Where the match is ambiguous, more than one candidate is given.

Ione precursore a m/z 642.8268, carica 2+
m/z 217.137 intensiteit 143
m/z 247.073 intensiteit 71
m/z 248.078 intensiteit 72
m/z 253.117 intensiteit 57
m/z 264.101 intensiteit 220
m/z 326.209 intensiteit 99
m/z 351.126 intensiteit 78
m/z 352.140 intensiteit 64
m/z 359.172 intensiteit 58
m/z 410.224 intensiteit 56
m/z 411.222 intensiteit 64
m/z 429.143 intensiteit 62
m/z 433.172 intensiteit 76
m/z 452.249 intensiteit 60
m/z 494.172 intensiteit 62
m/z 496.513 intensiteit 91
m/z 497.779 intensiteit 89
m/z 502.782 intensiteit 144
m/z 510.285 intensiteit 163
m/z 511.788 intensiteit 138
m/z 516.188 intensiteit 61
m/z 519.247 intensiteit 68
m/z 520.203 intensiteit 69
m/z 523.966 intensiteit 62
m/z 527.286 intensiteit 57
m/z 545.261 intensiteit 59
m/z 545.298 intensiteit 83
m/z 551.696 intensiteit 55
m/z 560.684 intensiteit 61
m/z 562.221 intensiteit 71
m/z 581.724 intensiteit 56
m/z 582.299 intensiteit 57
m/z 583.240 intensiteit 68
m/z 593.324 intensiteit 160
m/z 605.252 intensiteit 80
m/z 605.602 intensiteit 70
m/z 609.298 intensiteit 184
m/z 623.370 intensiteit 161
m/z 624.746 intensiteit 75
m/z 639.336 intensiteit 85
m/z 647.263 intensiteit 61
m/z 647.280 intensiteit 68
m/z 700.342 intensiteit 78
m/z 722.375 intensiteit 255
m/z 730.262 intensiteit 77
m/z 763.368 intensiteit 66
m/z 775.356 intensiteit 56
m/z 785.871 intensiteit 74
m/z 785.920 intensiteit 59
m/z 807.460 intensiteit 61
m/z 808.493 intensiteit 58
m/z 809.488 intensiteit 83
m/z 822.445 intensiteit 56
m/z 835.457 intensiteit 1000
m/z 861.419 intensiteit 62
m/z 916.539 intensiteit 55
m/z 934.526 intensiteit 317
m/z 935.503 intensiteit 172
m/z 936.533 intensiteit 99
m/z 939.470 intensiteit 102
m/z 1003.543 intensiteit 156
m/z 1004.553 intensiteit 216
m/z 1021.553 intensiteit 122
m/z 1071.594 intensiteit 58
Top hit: LPVDPAELVSMN (very strong, 99%)
Modifications: none
Share of listed intensity explained: 37%
Taxon: Akkermansia muciniphila
Precursor neutral mass: 1283.639 Da
Explained peaks: y2 +MN 264.101, y7 763.368, b6 593.324, b7 +E 722.375, b8 +L 835.457, b9 +V 934.526, b10 +S 1021.553, y2-NH3 247.073, y4-NH3 433.172, b10-H2O 1003.543, a8 807.460, int PAEL 411.222

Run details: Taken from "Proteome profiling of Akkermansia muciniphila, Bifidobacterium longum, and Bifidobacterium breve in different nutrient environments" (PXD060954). The biological source of the sample is Akkermansia muciniphila ATCC BAA-835. The sample: strain: ATCC BAA-835; treatment: monoculture; medium: BHI base medium; material: cell pellet; time: 24 h. The sample was digested using trypsin. The experiment used timsTOF Pro as its mass spectrometer.